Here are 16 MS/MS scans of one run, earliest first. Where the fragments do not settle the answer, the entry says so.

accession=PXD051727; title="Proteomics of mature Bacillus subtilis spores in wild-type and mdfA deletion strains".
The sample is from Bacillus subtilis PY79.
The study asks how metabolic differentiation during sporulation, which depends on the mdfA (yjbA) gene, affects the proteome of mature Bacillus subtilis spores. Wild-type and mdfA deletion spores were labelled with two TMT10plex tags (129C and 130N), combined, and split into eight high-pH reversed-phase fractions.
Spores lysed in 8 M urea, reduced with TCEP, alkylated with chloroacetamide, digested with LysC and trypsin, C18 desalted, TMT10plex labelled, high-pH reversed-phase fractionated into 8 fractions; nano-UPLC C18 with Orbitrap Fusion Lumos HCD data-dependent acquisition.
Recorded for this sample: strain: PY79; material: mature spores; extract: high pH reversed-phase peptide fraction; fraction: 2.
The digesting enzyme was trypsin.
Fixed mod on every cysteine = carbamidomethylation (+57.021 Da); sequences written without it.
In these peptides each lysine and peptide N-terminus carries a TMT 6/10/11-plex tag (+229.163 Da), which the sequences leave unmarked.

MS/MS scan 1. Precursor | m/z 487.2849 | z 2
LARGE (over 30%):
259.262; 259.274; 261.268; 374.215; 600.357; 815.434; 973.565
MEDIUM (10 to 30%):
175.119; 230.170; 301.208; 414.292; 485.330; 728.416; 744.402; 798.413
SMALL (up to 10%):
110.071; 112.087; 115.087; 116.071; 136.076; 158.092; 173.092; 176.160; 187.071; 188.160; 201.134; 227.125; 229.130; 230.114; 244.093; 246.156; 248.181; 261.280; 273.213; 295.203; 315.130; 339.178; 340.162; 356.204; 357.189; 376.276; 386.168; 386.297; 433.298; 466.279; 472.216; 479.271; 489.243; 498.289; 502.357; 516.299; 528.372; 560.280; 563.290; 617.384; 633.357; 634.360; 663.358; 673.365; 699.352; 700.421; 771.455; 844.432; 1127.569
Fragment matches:
- 112.087: immonium R-NH3
- 158.092: y1-NH3
- 175.119: y1
- 229.130: y2-NH3
- 230.170: intact tag
- 246.156: y2
- 273.213: a1
- 301.208: b1
- 315.130: internal ADQ
- 356.204: y3-H2O
- 357.189: y3-NH3
- 374.215: y3
- 386.168: internal ADQA
- 386.297: a2
- 414.292: b2
- 472.216: y4-NH3
- 485.330: b3
- 489.243: y4
- 560.280: y5
- 600.357: b4
- 673.365: y6
- 700.421: a5
- 728.416: b5
- 973.565: precursor
Assignment: AIADQAR, 99%
Elemental formula: C38[13C]4H73N12[15N]O13; Explained intensity: 54%; Neutral mass: 972.555 Da

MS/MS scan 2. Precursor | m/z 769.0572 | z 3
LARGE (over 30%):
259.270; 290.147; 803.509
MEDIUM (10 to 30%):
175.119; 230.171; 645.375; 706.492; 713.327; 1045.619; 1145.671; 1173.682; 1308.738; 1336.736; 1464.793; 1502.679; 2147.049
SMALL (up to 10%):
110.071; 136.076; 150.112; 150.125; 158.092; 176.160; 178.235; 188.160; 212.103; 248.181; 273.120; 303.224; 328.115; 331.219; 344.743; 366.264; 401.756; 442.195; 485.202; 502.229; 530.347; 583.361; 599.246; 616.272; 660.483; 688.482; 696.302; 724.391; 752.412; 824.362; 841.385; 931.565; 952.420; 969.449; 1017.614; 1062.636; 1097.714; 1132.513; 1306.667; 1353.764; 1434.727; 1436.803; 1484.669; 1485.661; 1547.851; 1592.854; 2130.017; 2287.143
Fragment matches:
- 136.076: immonium Y
- 158.092: y1-NH3
- 175.119: y1
- 212.103: internal PN
- 230.171: intact tag
- 273.120: y2-NH3
- 290.147: y2
- 303.224: a1
- 328.115: internal PDD
- 331.219: b1
- 344.743: b2 2+
- 485.202: y4-NH3
- 502.229: y4
- 599.246: y5-NH3
- 616.272: y5
- 660.483: a2
- 688.482: b2
- 696.302: y6-NH3
- 713.327: y6
- 724.391: b8-NH3 2+
- 803.509: b3
- 824.362: y7-NH3
- 841.385: y7
- 931.565: b4
- 952.420: y8-NH3
- 969.449: y8
- 1017.614: a5
- 1045.619: b5
- 1132.513: y9
- 1145.671: a6
- 1173.682: b6
- 1308.738: a7
- 1336.736: b7
- 1436.803: a8
- 1464.793: b8
- 1484.669: y12-H2O
- 1485.661: y12-NH3
- 1502.679: y12
- 1592.854: b9
Assignment: TKN[Deamidated]QNQYQQPNPDDR, 99%
Elemental formula: C91[13C]8H155N27[15N]2O34; Explained intensity: 66%; Neutral mass: 2304.150 Da

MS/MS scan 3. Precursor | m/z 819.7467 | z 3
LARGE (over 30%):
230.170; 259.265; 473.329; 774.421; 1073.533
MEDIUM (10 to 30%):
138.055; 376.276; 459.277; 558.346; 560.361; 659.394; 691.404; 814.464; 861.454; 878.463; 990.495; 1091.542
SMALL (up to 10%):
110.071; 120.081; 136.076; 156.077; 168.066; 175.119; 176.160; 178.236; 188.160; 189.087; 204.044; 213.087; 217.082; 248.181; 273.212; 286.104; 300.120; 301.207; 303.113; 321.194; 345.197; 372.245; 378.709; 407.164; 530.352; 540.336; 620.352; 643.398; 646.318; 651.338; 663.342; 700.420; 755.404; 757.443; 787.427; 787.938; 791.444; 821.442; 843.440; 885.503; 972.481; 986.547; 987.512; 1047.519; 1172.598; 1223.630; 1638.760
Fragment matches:
- 189.087: internal TD-CO
- 217.082: internal TD
- 230.170: intact tag
- 273.212: a1
- 301.207: b1
- 345.197: y4-H2O 2+
- 372.245: b2
- 376.276: y1
- 459.277: b3
- 473.329: y2
- 530.352: a4
- 540.336: b4-H2O
- 558.346: b4
- 560.361: y3
- 643.398: y4-CH4SO
- 659.394: b5
- 700.420: y5-CH4SO
- 757.443: y6-CH4SO
- 774.421: b6
- 814.464: y7-CH4SO
- 821.442: y6
- 843.440: b7-H2O
- 861.454: b7
- 878.463: y7
- 885.503: y8-CH4SO
- 972.481: b8-H2O
- 986.547: y9-CH4SO
- 990.495: b8
- 1073.533: b9-H2O
- 1091.542: b9
- 1172.598: b10-H2O
Assignment: AASVTDSETVSETAGGGM[Oxidation]SPK as its M+1 isotope, 99%
Elemental formula: C95[13C]8H172N24[15N]2O40S; Explained intensity: 62%; Neutral mass: 2456.218 Da (M+1 peak)

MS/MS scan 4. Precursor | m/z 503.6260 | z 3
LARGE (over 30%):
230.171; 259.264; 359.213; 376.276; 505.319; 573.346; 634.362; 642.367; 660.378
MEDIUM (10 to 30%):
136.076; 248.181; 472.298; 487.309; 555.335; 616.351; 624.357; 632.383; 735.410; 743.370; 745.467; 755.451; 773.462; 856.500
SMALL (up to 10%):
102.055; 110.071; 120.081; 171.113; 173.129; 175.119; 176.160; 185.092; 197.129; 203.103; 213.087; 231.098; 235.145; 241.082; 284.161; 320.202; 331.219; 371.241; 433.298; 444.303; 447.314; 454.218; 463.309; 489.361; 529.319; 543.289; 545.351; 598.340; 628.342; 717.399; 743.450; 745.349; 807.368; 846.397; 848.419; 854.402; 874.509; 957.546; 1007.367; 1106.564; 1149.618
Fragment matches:
- 102.055: immonium E
- 203.103: internal TE-CO
- 213.087: internal TE-H2O
- 230.171: intact tag
- 231.098: internal TE
- 331.219: a1
- 359.213: b1
- 376.276: y1
- 444.303: a2
- 472.298: b2
- 487.309: y2-H2O
- 505.319: y2
- 545.351: a3
- 555.335: b3-H2O
- 573.346: b3
- 616.351: y3-H2O
- 632.383: a4
- 634.362: y3
- 642.367: b4-H2O
- 660.378: b4
- 717.399: y4-H2O
- 735.410: y4
- 745.467: a5
- 755.451: b5-H2O
- 773.462: b5
- 856.500: b6-H2O
- 874.509: b6
Assignment: ELTSLTEEK as its M+1 isotope, 99%
Elemental formula: C60[13C]8H116N12[15N]2O23; Explained intensity: 69%; Neutral mass: 1507.856 Da (M+1 peak)

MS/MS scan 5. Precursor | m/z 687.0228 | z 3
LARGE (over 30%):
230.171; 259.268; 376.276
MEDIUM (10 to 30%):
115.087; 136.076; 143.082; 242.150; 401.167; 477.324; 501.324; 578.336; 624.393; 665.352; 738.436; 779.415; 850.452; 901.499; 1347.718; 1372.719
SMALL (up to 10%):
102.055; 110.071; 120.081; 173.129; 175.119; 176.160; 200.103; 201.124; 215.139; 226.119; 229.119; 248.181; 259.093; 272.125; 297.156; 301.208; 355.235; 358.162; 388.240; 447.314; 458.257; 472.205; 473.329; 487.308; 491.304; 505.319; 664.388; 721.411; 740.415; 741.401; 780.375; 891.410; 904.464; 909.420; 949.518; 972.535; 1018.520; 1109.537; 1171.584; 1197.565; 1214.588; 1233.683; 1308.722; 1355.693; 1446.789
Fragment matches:
- 102.055: immonium E
- 136.076: immonium Y
- 230.171: intact tag
- 301.208: b1
- 358.162: internal LED
- 376.276: y1
- 388.240: b2
- 473.329: a3
- 487.308: y2-H2O
- 501.324: b3
- 505.319: y2
- 664.388: b4
- 665.352: y3
- 779.415: b5
- 780.375: y4
- 850.452: b6
- 891.410: y5-H2O
- 909.420: y5
- 949.518: b7
- 1109.537: y7
Assignment: ASIYN[Deamidated]AVSLEDCEK as its M+1 isotope, 90%
Elemental formula: C83[13C]8H146N18[15N]2O31S; Explained intensity: 38%; Neutral mass: 2058.047 Da (M+1 peak)

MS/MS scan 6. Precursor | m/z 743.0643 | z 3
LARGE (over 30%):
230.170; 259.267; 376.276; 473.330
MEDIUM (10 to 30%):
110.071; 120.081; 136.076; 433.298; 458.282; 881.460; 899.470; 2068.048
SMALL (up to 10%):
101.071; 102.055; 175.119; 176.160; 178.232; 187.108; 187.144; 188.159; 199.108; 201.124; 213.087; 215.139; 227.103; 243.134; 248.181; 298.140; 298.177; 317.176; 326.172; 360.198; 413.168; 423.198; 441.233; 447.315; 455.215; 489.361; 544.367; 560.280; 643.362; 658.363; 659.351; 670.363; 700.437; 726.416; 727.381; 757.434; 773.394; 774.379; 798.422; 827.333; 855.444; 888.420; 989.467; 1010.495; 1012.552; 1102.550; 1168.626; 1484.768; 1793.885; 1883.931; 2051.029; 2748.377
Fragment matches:
- 101.071: immonium Q
- 102.055: immonium E
- 175.119: y1
- 230.170: intact tag
- 360.198: y3
- 458.282: b2
- 560.280: y5
- 659.351: y6
- 670.363: b4
- 727.381: b5
- 774.379: y7
- 798.422: b6
- 881.460: b7-H2O
- 888.420: y8
- 899.470: b7
- 989.467: y9
- 1012.552: b8
- 1102.550: y10
Assignment: DLPDGATIILTNN[Deamidated]VAEQGR, 55%; DLPDGATIILTN[Deamidated]NVAEQGR, 40%
Neutral mass: 2226.171 Da

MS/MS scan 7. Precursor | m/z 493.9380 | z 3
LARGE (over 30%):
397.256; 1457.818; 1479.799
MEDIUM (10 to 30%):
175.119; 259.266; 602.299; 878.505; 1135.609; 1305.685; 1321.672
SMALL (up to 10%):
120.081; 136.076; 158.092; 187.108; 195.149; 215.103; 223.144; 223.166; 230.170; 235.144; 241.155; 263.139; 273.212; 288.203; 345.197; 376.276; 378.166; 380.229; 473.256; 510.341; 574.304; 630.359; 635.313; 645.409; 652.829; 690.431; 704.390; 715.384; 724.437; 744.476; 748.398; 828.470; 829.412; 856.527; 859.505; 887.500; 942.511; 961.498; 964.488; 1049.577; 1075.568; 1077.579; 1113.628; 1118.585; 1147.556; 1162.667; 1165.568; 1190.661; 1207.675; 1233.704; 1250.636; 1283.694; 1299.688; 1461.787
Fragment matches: nothing assigned
Assignment: no reliable match
Neutral mass: 1478.792 Da

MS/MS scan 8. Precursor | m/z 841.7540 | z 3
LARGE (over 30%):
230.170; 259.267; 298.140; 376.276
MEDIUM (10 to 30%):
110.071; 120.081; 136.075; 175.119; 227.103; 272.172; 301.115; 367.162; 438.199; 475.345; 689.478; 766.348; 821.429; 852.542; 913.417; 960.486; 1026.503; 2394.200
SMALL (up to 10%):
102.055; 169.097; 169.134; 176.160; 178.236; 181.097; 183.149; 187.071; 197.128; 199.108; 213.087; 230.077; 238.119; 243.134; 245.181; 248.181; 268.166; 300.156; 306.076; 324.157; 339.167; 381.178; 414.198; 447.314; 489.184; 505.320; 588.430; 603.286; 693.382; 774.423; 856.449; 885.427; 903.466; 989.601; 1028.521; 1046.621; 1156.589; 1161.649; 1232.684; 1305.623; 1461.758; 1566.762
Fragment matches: nothing assigned
Assignment: unidentified
Neutral mass: 2522.240 Da

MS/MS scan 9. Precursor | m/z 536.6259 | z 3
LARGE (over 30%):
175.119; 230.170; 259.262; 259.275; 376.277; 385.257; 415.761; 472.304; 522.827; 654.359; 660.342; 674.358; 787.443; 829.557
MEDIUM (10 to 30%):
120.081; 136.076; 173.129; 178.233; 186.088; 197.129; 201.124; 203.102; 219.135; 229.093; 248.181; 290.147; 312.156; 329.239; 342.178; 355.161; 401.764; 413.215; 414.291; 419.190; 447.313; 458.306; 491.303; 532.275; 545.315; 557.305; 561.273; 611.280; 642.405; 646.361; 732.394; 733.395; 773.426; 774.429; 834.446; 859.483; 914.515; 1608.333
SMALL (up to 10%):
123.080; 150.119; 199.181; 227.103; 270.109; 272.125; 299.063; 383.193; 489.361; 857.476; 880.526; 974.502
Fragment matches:
- 175.119: y1
- 230.170: intact tag
- 290.147: y2
- 329.239: b1
- 419.190: y3
- 532.275: y4
- 545.315: b3
- 660.342: b4
- 732.394: y6
- 733.395: y6 isotope
- 773.426: b5
- 774.429: b5 isotope
Assignment: VTDDLTSLLEDR as its M+2 isotope, 99%
Elemental formula: C65[13C]4H117N16[15N]O26; Explained intensity: 24%; Neutral mass: 1606.856 Da (M+2 peak)

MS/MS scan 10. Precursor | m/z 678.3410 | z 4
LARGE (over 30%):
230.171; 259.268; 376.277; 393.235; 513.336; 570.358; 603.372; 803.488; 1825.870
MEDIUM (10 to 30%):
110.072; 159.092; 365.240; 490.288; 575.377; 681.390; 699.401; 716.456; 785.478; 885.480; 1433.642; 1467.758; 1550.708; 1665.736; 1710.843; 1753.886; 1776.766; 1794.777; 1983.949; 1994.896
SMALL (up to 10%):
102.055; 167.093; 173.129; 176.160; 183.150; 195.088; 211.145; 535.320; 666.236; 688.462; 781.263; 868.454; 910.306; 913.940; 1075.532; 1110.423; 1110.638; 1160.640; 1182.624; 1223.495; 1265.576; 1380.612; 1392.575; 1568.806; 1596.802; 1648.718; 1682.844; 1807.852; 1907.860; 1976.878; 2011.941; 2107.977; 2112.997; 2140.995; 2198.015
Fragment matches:
- 102.055: immonium E
- 110.072: immonium H
- 159.092: immonium W
- 167.093: internal GH-CO
- 183.150: internal PI-CO
- 195.088: internal GH
- 211.145: internal PI
- 230.171: intact tag
- 365.240: a1
- 376.277: y1
- 393.235: b1
- 490.288: b2
- 513.336: y2
- 570.358: y3
- 575.377: a3
- 603.372: b3
- 681.390: y4-H2O
- 688.462: a4
- 699.401: y4
- 716.456: b4
- 785.478: b5-H2O
- 803.488: b5
- 868.454: y5-NH3
- 885.480: y5
- 1160.640: b8
- 1380.612: y9
- 1467.758: b11
- 1550.708: y11
- 1568.806: a12
- 1596.802: b12
- 1648.718: y12-NH3
- 1665.736: y12
- 1682.844: a13
- 1710.843: b13
- 1776.766: y13-H2O
- 1794.777: y13
- 1807.852: b14-H2O
- 1825.870: b14
- 1907.860: y14
- 1976.878: y15-H2O
- 1983.949: a15
- 1994.896: y15
- 2011.941: b15
- 2107.977: y16
- 2112.997: a16
- 2140.995: b16
- 2198.015: b17
Assignment: YPIISIEDGLDENDWEGHK, carrying a sodium ion in place of a proton (+21.982 Da) at an undetermined site, 90%
Neutral mass: 2709.335 Da

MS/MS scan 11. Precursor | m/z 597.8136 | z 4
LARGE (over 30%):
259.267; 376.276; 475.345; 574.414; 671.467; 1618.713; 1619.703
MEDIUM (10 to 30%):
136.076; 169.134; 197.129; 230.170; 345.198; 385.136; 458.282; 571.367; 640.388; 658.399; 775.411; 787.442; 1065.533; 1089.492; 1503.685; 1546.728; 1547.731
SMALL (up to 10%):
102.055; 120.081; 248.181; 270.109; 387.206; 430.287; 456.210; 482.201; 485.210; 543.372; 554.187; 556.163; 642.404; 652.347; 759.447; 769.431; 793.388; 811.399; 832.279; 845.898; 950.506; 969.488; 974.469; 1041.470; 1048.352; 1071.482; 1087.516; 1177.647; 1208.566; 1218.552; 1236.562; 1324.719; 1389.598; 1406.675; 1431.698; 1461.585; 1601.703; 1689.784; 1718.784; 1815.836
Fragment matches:
- 102.055: immonium E
- 120.081: immonium F
- 136.076: immonium Y
- 169.134: internal VP-CO
- 197.129: internal VP
- 230.170: intact tag
- 270.109: internal PGD
- 345.198: b1
- 376.276: y1
- 385.136: internal PGDD
- 430.287: a2
- 458.282: b2
- 475.345: y2
- 543.372: a3
- 571.367: b3
- 574.414: y3
- 640.388: b4-H2O
- 658.399: b4
- 671.467: y4
- 759.447: a5
- 769.431: b5-H2O
- 787.442: b5
- 950.506: b6
- 1087.516: b7
- 1503.685: b11
- 1618.713: b12
- 1619.703: b12 isotope
Assignment: DLLSEYDFPGDDVPVVK with a sodium ion in place of a proton (+21.982 Da) (unlocalised), 90%
Neutral mass: 2387.225 Da

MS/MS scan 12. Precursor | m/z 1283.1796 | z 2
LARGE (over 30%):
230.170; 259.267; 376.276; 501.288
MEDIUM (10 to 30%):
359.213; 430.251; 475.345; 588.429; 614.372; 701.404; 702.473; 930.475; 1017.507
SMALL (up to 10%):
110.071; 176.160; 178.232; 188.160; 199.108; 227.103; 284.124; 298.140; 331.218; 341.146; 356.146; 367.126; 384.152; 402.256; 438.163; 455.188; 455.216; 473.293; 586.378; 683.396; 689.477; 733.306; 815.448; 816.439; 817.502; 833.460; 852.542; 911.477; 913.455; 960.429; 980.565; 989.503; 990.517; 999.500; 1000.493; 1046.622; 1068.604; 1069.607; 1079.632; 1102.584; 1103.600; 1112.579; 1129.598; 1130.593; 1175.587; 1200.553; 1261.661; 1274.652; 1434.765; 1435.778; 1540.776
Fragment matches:
- 199.108: internal PE-CO
- 227.103: internal PE
- 230.170: intact tag
- 331.218: a1
- 356.146: internal PEE
- 359.213: b1
- 376.276: y1
- 402.256: a2
- 430.251: b2
- 455.216: internal PEEV
- 473.293: a3
- 475.345: y2
- 501.288: b3
- 586.378: a4
- 588.429: y3
- 614.372: b4
- 683.396: b5-H2O
- 701.404: b5
- 702.473: y4
- 733.306: internal PEEVYD
- 815.448: b6
- 817.502: y5
- 913.455: b7-NH3
- 930.475: b7
- 980.565: y6
- 999.500: b8-H2O
- 1017.507: b8
- 1079.632: y7
- 1112.579: b9-H2O
- 1130.593: b9
- 1434.765: y10
- 1435.778: y10 isotope
Assignment: EAALSNN[Deamidated]SIPEEVYDNLVK as its M+1 isotope, 70%; EAALSN[Deamidated]NSIPEEVYDNLVK as its M+1 isotope, 20%
Neutral mass: 2564.345 Da (M+1 peak)

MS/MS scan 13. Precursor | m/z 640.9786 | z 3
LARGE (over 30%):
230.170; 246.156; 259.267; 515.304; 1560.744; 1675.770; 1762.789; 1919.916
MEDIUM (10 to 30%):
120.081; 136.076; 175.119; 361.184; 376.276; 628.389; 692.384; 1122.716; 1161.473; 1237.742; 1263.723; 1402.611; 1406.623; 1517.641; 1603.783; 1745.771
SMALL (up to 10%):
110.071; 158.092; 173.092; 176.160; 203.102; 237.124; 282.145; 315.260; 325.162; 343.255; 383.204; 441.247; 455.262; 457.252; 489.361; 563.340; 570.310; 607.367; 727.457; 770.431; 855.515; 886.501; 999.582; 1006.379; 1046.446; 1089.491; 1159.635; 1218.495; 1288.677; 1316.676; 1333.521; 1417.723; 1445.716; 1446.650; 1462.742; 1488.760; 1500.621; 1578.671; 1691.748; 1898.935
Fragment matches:
- 120.081: immonium F
- 136.076: immonium Y
- 158.092: y1-NH3
- 175.119: y1
- 230.170: intact tag
- 246.156: y2
- 315.260: a1
- 343.255: b1
- 361.184: y3
- 515.304: b3
- 628.389: b4
- 727.457: b5
- 855.515: b6
- 1288.677: a9
- 1316.676: b9
- 1406.623: y11
- 1417.723: a10
- 1445.716: b10
- 1560.744: b11
- 1578.671: y13
- 1675.770: b12
Assignment: IGDLVQYFEEDDAR, carrying a sodium ion in place of a proton (+21.982 Da) at an undetermined site, 90%
Neutral mass: 1919.914 Da

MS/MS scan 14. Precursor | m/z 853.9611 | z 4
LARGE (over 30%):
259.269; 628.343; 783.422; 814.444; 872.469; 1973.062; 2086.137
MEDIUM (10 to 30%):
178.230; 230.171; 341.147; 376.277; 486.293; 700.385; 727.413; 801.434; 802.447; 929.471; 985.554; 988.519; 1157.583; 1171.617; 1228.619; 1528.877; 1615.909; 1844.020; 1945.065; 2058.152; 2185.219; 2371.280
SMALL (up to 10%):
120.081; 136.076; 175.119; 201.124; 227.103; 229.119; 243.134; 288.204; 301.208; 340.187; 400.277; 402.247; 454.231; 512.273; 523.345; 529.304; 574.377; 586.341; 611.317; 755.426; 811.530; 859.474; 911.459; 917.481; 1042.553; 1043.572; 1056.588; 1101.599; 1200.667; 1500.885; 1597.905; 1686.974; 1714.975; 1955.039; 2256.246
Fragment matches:
- 175.119: y1
- 201.124: internal VE-CO
- 227.103: internal PE
- 229.119: internal VE
- 230.171: intact tag
- 243.134: internal EL
- 288.204: y2
- 301.208: b1
- 341.147: internal PEN
- 400.277: b2
- 402.247: y3
- 454.231: internal PENI
- 586.341: b4
- 611.317: y5-NH3
- 628.343: y5
- 700.385: b5
- 727.413: y6
- 783.422: b6-H2O
- 801.434: b6
- 814.444: y7
- 872.469: b7
- 911.459: y8-H2O
- 929.471: y8
- 985.554: b8
- 1042.553: y9
- 1043.572: b16 2+
- 1056.588: b9
- 1157.583: y10
- 1171.617: b10
- 1228.619: y11
- 1500.885: a11
- 1528.877: b11
- 1597.905: b12-H2O
- 1615.909: b12
- 1686.974: a13
- 1714.975: b13
- 1844.020: b14
- 1945.065: a15
- 1955.039: b15-H2O
- 1973.062: b15
- 2058.152: a16
- 2086.137: b16
- 2185.219: b17
- 2256.246: b18
- 2371.280: b19
Assignment: AVEGNTALAN[Deamidated]KSVEELVADLN[Deamidated]SVPENIR, 99%
Elemental formula: C141[13C]8H248N36[15N]2O52; Explained intensity: 80%; Neutral mass: 3411.815 Da

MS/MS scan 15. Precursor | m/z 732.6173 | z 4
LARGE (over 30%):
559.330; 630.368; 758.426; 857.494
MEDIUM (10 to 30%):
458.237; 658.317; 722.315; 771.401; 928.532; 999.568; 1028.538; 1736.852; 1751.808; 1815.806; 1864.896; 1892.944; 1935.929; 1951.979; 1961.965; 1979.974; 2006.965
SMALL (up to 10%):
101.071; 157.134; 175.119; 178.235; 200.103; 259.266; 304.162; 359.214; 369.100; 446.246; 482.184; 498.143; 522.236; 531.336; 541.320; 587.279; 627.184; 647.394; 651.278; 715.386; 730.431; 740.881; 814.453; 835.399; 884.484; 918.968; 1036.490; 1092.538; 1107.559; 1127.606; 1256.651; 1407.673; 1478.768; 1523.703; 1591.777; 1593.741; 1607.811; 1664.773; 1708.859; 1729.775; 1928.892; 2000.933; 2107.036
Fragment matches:
- 101.071: immonium Q
- 175.119: y1
- 200.103: internal AQ
- 304.162: y2
- 359.214: b1
- 446.246: b2
- 458.237: y4-CH4SO
- 522.236: y4
- 531.336: a3
- 541.320: b3-H2O
- 559.330: b3
- 587.279: y5-CH4SO
- 630.368: b4
- 651.278: y5
- 658.317: y6-CH4SO
- 722.315: y6
- 730.431: a5
- 758.426: b5
- 771.401: y7-CH4SO
- 835.399: y7
- 857.494: b6
- 884.484: y8-CH4SO
- 928.532: b7
- 999.568: b8
- 1028.538: y10-CH4SO
- 1092.538: y10
- 1127.606: y11-CH4SO
- 1256.651: y12-CH4SO
- 1478.768: b13
- 1593.741: y15-CH4SO
- 1607.811: b14
- 1664.773: y16-CH4SO
- 1708.859: a15
- 1736.852: b15
- 1751.808: y17-CH4SO
- 1815.806: y17
- 1864.896: y18-CH4SO
- 1892.944: b17
- 1928.892: y18
- 1935.929: y19-CH4SO
- 1951.979: a18
- 1961.965: b18-H2O
- 1979.974: b18
- 2006.965: y20-CH4SO
Assignment: ESIAQVAAISAADEEVGSLIAEAM[Oxidation]ER and a sodium ion in place of a proton (+21.982 Da), position not fixed by the fragments, 90%
Neutral mass: 2926.440 Da

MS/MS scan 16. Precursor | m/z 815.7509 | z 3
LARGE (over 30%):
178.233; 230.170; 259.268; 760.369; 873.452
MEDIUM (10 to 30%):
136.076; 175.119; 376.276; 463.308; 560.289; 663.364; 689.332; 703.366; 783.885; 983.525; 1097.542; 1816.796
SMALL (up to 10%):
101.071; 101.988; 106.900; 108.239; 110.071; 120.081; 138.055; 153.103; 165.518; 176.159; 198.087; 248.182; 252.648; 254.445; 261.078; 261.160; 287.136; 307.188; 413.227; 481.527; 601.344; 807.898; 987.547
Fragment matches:
- 101.071: immonium Q
- 110.071: immonium H
- 136.076: immonium Y
- 175.119: y1
- 230.170: intact tag
- 413.227: y3
- 560.289: b3
- 663.364: y5
- 689.332: b4
- 760.369: b5
- 873.452: b6
- 1097.542: y9
Assignment: NTDEALLAYQN[Deamidated]GYVHLHTR, 85%; another sequence or form, 15%
Elemental formula: C105[13C]4H166N29[15N]O34; Explained intensity: 43%; Neutral mass: 2444.231 Da